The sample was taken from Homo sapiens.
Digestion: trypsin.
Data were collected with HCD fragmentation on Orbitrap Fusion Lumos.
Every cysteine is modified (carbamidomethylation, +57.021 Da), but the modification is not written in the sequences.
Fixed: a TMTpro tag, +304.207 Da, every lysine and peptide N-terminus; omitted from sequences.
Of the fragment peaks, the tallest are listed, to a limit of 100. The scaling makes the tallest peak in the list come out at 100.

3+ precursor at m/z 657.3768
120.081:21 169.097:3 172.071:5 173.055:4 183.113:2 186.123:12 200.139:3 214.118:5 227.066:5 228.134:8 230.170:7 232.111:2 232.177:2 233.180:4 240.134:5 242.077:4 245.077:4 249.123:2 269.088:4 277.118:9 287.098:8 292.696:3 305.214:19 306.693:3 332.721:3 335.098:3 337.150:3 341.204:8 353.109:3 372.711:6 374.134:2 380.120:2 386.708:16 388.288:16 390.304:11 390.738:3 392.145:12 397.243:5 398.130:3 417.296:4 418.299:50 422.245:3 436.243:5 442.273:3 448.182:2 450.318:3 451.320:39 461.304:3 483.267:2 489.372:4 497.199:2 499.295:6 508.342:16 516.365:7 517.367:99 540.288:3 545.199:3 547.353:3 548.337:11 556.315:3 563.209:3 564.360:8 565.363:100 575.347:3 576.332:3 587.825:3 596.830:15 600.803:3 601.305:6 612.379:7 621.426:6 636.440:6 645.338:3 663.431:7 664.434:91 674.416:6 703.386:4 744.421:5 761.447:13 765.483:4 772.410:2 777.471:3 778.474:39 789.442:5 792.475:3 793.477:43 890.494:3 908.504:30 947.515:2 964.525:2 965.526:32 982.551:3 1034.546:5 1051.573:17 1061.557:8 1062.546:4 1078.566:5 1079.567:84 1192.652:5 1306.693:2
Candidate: IVFEDGNINVNK
Certainty: confident
Cleavages seen: 11 of 11
From protein: Dihydropyrimidinase-related protein 1 (CRMP1, Q14194)
Observed mass: 1969.109 Da
Peak assignments:
m/z 565.363: y2+
m/z 517.367: b2+
m/z 664.434: b3+
m/z 1079.567: b7+
m/z 418.299: b1+
m/z 793.477: b4+
m/z 778.474: y4+
m/z 451.320: y1+
m/z 965.526: b6+
m/z 908.504: b5+
m/z 120.081: Imm-F
m/z 305.214: tag ion
m/z 1051.573: a7+
m/z 761.447: y4-NH3+
m/z 186.123: internal NV-CO
m/z 392.145: internal FED
m/z 548.337: y2-NH3+
m/z 390.304: a1+
m/z 277.118: internal FE
m/z 1061.557: b7-H2O+
m/z 287.098: internal DGN
m/z 228.134: internal NI
m/z 636.440: a3+
m/z 172.071: internal GN
m/z 214.118: internal NV
m/z 1192.652: b8+
m/z 227.066: internal ED-H2O
m/z 765.483: a4+
m/z 1062.546: b7-NH3+
m/z 245.077: internal ED
m/z 489.372: a2+
m/z 173.055: internal DG
m/z 645.338: y9-NH3++
m/z 200.139: internal NI-CO
m/z 890.494: b5-H2O+
m/z 547.353: y2-H2O+
m/z 332.721: y3++
m/z 1306.693: b9+
m/z 947.515: b6-H2O+
m/z 249.123: internal FE-CO
m/z 374.134: internal FED-H2O